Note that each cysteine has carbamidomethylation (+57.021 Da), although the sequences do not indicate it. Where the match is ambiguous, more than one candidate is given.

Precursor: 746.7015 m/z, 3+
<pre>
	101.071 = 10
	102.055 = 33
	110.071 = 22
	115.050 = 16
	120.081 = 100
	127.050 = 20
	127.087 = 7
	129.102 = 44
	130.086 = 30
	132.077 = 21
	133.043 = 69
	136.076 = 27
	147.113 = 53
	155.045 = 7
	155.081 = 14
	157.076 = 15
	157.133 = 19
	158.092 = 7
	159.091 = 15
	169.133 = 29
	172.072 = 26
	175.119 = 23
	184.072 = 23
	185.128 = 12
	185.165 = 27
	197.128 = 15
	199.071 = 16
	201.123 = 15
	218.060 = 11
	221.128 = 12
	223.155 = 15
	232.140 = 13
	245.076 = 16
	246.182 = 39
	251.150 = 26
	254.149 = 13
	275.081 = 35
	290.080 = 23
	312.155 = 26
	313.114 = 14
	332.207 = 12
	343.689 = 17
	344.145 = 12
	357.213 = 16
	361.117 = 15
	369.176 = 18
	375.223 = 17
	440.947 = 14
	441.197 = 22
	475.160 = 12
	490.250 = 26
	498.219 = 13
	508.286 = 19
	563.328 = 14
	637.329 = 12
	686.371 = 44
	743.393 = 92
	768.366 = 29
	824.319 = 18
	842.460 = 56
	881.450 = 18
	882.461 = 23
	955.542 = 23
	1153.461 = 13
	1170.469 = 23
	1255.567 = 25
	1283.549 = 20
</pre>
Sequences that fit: {"GGCEAIVDTGTSLLVGPVDEVK with a sodium ion in place of a proton (+21.982 Da) (unlocalised)": "90%"}
Measured neutral mass: 2237.083 Da
Identified fragments: 147.113 = y_1 | 246.182 = y_2 | 375.223 = y_3 | 490.250 = y_4 | 686.371 = y_6 | 343.689 = y_6++ | 743.393 = y_7 | 842.460 = y_8 | 955.542 = y_9 | 115.050 = b_2 | 275.081 = b_3 | 475.160 = b_5 | 824.319 = b_8 | 1170.469 = b_12 | 1283.549 = b_13 | 129.102 = y_1-H2O | 130.086 = y_1-NH3 | 357.213 = y_3-H2O | 254.149 = int. VGP | 312.155 = int. PVD | 344.145 = int. VDE | 361.117 = int. CEA | 369.176 = int. GPVD | 441.197 = int. PVDE | 102.055 = imm(E) | 133.043 = imm(C(cam))

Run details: The sample under study is from Rattus norvegicus. Sample details: method: nanoLC-MS/MS, data-dependent acquisition, label-free. The digest was prepared with trypsin.